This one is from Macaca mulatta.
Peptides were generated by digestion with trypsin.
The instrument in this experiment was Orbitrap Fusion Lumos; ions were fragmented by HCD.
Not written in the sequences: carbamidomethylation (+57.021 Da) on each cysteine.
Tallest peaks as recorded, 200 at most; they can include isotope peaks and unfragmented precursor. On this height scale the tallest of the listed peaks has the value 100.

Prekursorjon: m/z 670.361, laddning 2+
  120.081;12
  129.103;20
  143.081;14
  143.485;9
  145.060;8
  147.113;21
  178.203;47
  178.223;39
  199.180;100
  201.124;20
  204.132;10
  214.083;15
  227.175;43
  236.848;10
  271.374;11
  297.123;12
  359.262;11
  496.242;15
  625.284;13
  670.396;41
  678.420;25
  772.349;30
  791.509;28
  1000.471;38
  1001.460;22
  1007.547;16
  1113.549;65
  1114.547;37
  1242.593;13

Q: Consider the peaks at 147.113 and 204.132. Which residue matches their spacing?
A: The gap comes to 57.019. The residue that fits is glycine (G), residue mass 57.021.

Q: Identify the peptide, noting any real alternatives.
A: LILDIFEYEGK 99%

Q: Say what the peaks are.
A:
199.180  a2+
1113.549  y9+
227.175  b2+
1000.471  y8+
1114.547  y9+ isotope
772.349  y6+
147.113  y1+
129.103  y1-H2O+
1007.547  b8+
496.242  y4+
625.284  y5+
120.081  F immonium
204.132  y2+

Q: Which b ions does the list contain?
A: b2 and b8.

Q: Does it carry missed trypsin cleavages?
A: Missed cleavages: none.

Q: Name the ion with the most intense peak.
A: The ion at m/z 199.180 is a2+, corresponding to the first 2 residues (LI), charge 1+, minus CO.